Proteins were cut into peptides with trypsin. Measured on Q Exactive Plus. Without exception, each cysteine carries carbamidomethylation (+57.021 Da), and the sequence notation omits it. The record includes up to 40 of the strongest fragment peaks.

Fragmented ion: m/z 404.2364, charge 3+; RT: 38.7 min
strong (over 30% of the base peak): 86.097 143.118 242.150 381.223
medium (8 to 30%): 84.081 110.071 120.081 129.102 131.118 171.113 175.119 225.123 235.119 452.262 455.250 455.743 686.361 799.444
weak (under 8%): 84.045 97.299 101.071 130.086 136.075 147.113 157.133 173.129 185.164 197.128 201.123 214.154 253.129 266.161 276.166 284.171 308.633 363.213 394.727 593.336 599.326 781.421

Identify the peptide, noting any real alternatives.
AVLQLSFAPHK
Confidence: 99%

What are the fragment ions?
immonium Q-NH3 84.045
immonium K-NH3 84.081
immonium L/I 86.097
immonium Q 101.071
immonium H 110.071
immonium F 120.081
y1-H2O+ 129.102
y1-NH3+ 130.086
a2+ 143.118
y1+ 147.113
b2+ 171.113
int(LS-CO) 173.129
int(LS) 201.123
int(LQ-CO) 214.154
int(PH) 235.119
int(LQ) 242.150
y2-H2O+ 266.161
y2+ 284.171
y3-H2O+ 363.213
y3+ 381.223
y4+ 452.262
y8-H2O++ 455.250
y8-NH3++ 455.743
y5+ 599.326
y6+ 686.361
y7+ 799.444

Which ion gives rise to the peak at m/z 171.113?
Assignment for m/z 171.113: b2+, i.e. the first 2 residues (AV), charge 1+.